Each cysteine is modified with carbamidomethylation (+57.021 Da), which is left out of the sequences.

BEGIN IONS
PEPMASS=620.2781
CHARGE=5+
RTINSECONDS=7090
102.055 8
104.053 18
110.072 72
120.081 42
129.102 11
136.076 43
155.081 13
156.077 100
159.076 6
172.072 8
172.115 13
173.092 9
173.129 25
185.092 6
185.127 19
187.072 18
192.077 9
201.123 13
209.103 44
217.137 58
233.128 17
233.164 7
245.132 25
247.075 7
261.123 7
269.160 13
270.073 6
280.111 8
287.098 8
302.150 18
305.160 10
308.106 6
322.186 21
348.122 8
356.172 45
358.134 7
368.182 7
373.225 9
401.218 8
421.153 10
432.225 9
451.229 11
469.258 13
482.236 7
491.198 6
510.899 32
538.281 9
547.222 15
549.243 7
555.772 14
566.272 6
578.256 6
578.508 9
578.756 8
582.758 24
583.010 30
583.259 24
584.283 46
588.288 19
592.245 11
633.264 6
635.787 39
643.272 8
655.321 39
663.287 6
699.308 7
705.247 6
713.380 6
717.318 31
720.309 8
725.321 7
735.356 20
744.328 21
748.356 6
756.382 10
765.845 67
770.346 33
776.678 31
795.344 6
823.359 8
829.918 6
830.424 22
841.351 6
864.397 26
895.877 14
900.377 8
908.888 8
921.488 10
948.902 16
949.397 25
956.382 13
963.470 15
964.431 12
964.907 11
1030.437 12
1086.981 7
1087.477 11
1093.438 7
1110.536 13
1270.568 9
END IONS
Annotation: 156.077 y1 | 269.160 y2 | 432.225 y3 | 841.351 y6 | 956.382 y7 | 1093.438 y8 | 547.222 y8++ | 895.877 y15++ | 643.272 y16+++ | 1087.477 y18++ | 725.321 y18+++ | 744.328 y19+++ | 776.678 y20+++ | 549.243 y24^5 | 209.103 b2 | 356.172 b3 | 469.258 b4 | 584.283 b5 | 655.321 b6 | 770.346 b7 | 566.272 b5-H2O | 302.150 int PGF | 401.218 int PGFV | 538.281 int PGFVH | 104.053 immonium M | 110.072 immonium H | 120.081 immonium F | 136.076 immonium Y
Proposed sequence: AHFLDADPGFVHSDGTISHHDMYDYLH, 99%
Elemental formula: C139H189N37O43S | Calculated monoisotopic mass: 3096.3461 Da | Share of listed intensity explained: 41% | From protein: Platelet-activating factor acetylhydrolase IB subunit alpha1 (PAFAH1B3, Q15102) | Location: 169-195 | Observed mass: 3096.354 Da | Residues whose order the peaks leave open: A1-H2, F10-V11, S13-H19, M22-D24

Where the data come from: Sample from Homo sapiens. Experimental condition: material: prostate tissue, FFPE radical prostatectomy; extract: whole cell protein extract, FASP digest; method: super-SILAC spike-in, SAX fractionation, Q Exactive. Dissociation method: HCD.